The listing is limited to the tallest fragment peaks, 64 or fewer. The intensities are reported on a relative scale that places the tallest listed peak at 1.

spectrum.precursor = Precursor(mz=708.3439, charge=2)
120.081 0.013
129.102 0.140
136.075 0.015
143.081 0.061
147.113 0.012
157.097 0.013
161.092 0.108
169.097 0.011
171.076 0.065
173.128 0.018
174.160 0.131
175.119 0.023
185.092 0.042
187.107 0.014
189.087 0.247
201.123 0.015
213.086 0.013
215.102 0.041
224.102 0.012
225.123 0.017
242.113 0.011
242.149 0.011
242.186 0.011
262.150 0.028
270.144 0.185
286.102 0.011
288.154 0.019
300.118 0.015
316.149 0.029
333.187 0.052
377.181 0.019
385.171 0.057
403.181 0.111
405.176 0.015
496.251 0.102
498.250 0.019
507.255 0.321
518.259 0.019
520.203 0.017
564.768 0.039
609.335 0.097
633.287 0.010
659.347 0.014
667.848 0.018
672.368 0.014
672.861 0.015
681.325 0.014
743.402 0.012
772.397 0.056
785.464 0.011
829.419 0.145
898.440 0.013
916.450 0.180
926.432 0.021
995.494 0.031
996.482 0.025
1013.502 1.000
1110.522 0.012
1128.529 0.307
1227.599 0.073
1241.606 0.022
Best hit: STVDPSGYLYASR, very strong, 99%
Molecular formula: C62H94N16O22
Theoretical neutral mass: 1414.6729 Da
Error: +0.3 ppm
Intensity explained: 86%
Bond coverage: 11 of 12
From protein: Agglutinin-like protein 1 (ALS1, Q5A8T4)
Species: Candida albicans
Residues whose order the peaks leave open: S1-T2
Fragment matches:
120.081 0.013 (?)
129.102 0.140 (?)
136.075 0.015 (imm(Y))
143.081 0.061 (?)
147.113 0.012 (?)
157.097 0.013 (internal PS-CO)
161.092 0.108 (a2+)
169.097 0.011 (?)
171.076 0.065 (b2-H2O+)
173.128 0.018 (internal TV-CO)
174.160 0.131 (?)
175.119 0.023 (y1+)
185.092 0.042 (internal PS)
187.107 0.014 (internal VD-CO)
189.087 0.247 (b2+)
201.123 0.015 (internal TV)
213.086 0.013 (internal DP)
215.102 0.041 (internal VD)
224.102 0.012 (internal PSG-H2O)
225.123 0.017 (?)
242.113 0.011 (internal PSG)
242.149 0.011 (?)
242.186 0.011 (?)
262.150 0.028 (y2+)
270.144 0.185 (b3-H2O+)
286.102 0.011 (?)
288.154 0.019 (b3+)
300.118 0.015 (internal DPS)
316.149 0.029 (internal TVD)
333.187 0.052 (y3+)
377.181 0.019 (?)
385.171 0.057 (b4-H2O+)
403.181 0.111 (b4+)
405.176 0.015 (internal PSGY)
496.251 0.102 (y4+)
498.250 0.019 (y9-H2O++)
507.255 0.321 (y9++)
518.259 0.019 (internal PSGYL)
520.203 0.017 (?)
564.768 0.039 (y10++)
609.335 0.097 (y5+)
633.287 0.010 (?)
659.347 0.014 (?)
667.848 0.018 (?)
672.368 0.014 (?)
672.861 0.015 (?)
681.325 0.014 (internal PSGYLY)
743.402 0.012 (?)
772.397 0.056 (y6+)
785.464 0.011 (?)
829.419 0.145 (y7+)
898.440 0.013 (y8-H2O+)
916.450 0.180 (y8+)
926.432 0.021 (?)
995.494 0.031 (y9-H2O+)
996.482 0.025 (y9-NH3+)
1013.502 1.000 (y9+)
1110.522 0.012 (y10-H2O+)
1128.529 0.307 (y10+)
1227.599 0.073 (y11+)
1241.606 0.022 (?)

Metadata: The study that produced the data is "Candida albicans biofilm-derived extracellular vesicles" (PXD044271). The sample analysed here came from Candida albicans. Sample conditions: strain: SC5314; material: biofilm-derived extracellular vesicles; medium: RPMI 1640 with HEPES; time: 48 h biofilm growth. Digest: trypsin. These spectra were measured on Q Exactive HF.